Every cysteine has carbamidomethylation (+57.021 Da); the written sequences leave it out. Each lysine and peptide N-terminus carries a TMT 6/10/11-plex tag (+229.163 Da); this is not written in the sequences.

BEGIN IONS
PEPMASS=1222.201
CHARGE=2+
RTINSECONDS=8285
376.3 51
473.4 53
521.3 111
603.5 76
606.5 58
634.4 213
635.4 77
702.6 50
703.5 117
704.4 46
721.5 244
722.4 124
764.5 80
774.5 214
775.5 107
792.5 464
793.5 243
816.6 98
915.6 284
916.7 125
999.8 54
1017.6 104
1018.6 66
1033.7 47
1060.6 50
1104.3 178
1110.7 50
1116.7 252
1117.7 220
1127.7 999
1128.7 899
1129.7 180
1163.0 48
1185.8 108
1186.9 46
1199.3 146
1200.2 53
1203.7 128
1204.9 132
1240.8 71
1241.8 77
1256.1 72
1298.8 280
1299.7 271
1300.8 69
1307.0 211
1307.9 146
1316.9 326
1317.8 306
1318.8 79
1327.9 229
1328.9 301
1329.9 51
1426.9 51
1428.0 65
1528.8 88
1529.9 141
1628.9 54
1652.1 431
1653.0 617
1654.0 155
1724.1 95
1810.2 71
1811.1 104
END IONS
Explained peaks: [(376.3, "y1"), (521.3, "b3"), (603.5, "y3"), (606.5, "a4"), (634.4, "b4"), (635.4, "b4 iso1"), (702.6, "y4"), (703.5, "b5-H2O"), (704.4, "b5-H2O iso1"), (721.5, "b5"), (722.4, "b5 iso1"), (764.5, "a6"), (774.5, "b6-H2O"), (775.5, "b6-H2O iso1"), (792.5, "b6"), (793.5, "b6 iso1"), (816.6, "y5"), (915.6, "y6"), (916.7, "y6 iso1"), (1017.6, "b8"), (1018.6, "b8 iso1"), (1110.7, "y8-NH3"), (1116.7, "b9"), (1117.7, "b9 iso1"), (1127.7, "y8"), (1128.7, "y8 iso1"), (1185.8, "b10-H2O"), (1186.9, "b10-H2O iso1"), (1203.7, "b10"), (1240.8, "y9"), (1298.8, "b11-H2O"), (1316.9, "b11"), (1317.8, "b11 iso1"), (1327.9, "y10"), (1426.9, "y11"), (1528.8, "b13"), (1652.1, "y13"), (1724.1, "b15-H2O"), (1810.2, "y15")]
Hits:
1. SFGISAPQVSIPDVNVNLK (99%)
PTMs: only the fixed ones; Monoisotopic mass: 2442.3888 Da; Explained intensity: 69%; Bond coverage: 13 of 18; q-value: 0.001; Organism: Homo sapiens

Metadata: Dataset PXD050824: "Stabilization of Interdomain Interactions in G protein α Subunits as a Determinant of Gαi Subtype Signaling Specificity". organism=Homo sapiens. Protease: trypsin. Acquisition details: instrument Orbitrap Fusion, fragmentation CID. Fragment tolerance: 0.5 m/z.